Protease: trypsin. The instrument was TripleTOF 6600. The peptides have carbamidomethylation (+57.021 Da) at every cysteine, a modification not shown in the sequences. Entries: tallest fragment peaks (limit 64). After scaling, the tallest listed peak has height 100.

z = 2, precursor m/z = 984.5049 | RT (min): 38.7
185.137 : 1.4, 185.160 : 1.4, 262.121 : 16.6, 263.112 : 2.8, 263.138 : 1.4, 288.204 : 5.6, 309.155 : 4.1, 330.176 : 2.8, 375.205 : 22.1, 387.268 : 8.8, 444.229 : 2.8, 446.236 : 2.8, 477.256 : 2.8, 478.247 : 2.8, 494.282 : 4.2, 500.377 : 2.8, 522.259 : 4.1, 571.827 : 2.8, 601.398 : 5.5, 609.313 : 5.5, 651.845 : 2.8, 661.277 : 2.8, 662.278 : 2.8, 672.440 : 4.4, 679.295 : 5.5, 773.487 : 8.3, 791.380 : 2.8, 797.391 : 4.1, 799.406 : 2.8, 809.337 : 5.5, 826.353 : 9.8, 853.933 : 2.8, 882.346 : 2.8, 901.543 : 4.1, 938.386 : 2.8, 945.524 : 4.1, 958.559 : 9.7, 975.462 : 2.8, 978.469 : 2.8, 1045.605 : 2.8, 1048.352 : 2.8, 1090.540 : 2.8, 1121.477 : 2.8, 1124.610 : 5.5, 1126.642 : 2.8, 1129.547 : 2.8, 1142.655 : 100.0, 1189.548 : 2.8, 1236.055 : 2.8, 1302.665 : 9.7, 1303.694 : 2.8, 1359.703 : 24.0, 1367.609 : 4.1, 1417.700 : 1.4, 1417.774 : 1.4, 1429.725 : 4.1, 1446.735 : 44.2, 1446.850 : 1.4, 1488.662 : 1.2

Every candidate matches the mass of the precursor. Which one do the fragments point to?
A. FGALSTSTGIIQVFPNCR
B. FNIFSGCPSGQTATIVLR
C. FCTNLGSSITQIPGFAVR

Choose B, FNIFSGCPSGQTATIVLR. Matched ions (b and y): 0 for A, 21 for B and 0 for C.

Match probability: 0.99
Peak annotations: 288.204 (y2) | 387.268 (y3) | 601.398 (y5) | 672.440 (y6) | 773.487 (y7) | 901.543 (y8) | 958.559 (y9) | 1045.605 (y10) | 1142.655 (y11) | 571.827 (y11++) | 1302.665 (y12) | 651.845 (y12++) | 1359.703 (y13) | 1446.735 (y14) | 797.391 (y15++) | 853.933 (y16++) | 262.121 (b2) | 375.205 (b3) | 609.313 (b5) | 826.353 (b7) | 1367.609 (b13) | 1429.725 (y14-NH3) | 809.337 (b7-NH3)